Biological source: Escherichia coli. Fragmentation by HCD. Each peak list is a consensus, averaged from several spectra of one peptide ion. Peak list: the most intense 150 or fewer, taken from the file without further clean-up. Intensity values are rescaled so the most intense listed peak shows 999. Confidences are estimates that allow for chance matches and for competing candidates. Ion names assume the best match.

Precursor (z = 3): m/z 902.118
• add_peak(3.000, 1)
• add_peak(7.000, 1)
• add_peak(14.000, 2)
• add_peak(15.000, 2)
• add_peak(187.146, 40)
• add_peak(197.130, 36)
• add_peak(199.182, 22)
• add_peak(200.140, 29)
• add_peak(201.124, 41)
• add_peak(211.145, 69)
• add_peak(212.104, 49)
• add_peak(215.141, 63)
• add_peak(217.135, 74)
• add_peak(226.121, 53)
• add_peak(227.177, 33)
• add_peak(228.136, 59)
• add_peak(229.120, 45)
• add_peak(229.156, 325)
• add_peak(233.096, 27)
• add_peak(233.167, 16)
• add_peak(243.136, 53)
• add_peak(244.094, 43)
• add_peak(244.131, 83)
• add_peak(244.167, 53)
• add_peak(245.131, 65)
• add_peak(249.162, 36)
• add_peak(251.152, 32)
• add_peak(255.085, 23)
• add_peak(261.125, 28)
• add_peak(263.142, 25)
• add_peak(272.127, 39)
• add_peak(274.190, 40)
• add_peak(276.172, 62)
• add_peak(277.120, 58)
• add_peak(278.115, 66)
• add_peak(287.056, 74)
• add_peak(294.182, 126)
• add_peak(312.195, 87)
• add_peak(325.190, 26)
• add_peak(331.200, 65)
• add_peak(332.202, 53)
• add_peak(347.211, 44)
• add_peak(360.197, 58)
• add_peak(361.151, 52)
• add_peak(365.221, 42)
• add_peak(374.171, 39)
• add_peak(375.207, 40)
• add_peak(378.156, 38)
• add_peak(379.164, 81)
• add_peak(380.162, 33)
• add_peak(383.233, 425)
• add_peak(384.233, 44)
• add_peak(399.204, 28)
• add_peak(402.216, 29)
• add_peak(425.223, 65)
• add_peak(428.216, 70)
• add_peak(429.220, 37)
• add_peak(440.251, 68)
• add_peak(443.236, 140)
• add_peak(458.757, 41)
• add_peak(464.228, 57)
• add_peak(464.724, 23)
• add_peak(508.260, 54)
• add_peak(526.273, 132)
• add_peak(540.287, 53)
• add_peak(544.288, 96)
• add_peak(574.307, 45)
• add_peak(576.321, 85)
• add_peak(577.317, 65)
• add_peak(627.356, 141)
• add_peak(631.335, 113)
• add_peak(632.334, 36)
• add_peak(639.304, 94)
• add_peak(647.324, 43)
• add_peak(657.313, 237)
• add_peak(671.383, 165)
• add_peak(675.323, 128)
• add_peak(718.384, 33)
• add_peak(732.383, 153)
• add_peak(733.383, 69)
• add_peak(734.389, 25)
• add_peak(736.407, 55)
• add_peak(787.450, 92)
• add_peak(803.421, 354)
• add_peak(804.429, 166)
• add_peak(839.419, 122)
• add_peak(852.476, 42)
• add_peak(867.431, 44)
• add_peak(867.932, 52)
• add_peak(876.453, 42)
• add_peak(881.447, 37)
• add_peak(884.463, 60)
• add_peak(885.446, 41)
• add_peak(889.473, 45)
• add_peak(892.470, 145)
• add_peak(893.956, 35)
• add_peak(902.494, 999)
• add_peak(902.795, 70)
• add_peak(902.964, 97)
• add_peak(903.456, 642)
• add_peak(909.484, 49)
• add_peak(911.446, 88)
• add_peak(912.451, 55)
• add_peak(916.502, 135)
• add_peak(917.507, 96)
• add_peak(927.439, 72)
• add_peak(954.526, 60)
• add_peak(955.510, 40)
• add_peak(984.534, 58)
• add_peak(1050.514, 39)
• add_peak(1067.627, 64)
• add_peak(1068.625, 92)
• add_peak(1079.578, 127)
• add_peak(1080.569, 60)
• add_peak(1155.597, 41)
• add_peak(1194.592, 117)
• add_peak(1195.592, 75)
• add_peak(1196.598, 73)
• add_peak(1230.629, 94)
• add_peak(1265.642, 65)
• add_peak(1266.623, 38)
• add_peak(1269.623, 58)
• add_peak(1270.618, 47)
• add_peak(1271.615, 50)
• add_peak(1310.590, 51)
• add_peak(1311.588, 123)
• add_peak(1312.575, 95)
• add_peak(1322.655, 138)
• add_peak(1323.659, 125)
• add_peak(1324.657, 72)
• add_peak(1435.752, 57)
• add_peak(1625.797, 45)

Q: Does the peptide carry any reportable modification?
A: The answer is no.

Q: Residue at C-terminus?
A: Arginine, i.e. R.

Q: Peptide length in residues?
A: The peptide is 24 residues long.

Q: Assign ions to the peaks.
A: 274.190 [y2 +VR]; 574.307 [y4 +HY]; 631.335 [y5 +G]; 732.383 [y6 +T]; 803.421 [y7 +A]; 402.216 [y7^2]; 916.502 [y8 +I]; 458.757 [y8^2]; 1079.578 [y9 +Y]; 540.287 [y9^2]; 1194.592 [y10 +D]; 1265.642 [y11 +A]; 1322.655 [y12 +G]; 1435.752 [y13 +L]; 718.384 [y13^2]; 911.446 [y17^2]; 276.172 [b2 +FK]; 347.211 [b3 +A]; 736.407 [b6 +FLE]; 954.526 [b8 +FA]; 1269.623 [b11 +AED]; 1625.797 [b15]; 360.197 [b6-NH3^2]; 244.094 [GAD internal]; 272.127 [AAE internal]; 332.202 [AFL internal]; 632.334 [y5 iso1]; 733.383 [y6 iso1]; 734.389 [y6 iso2]; 804.429 [y7 iso1]; 917.507 [y8 iso1]; 1080.569 [y9 iso1]; 1195.592 [y10 iso1]; 1196.598 [y10 iso2]; 1270.618 [b11 iso1]; 1271.615 [b11 iso2]; 1323.659 [y12 iso1]; 1324.657 [y12 iso2]

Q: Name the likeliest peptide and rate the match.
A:
1. FKAFLEFAAEDLGADYIATGHYVR, probability 99%

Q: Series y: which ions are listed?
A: y2, y4, y5, y6, y7, y8, y9, y10, y11, y12, y13 and y17.

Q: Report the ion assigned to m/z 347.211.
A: m/z 347.211 is b3: the first 3 residues (FKA), charge 1+.

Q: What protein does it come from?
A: tRNA-specific 2-thiouridylase MnmA (mnmA, P25745), residues 108 to 131.

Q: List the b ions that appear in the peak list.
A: b2, b3, b6, b8, b11 and b15.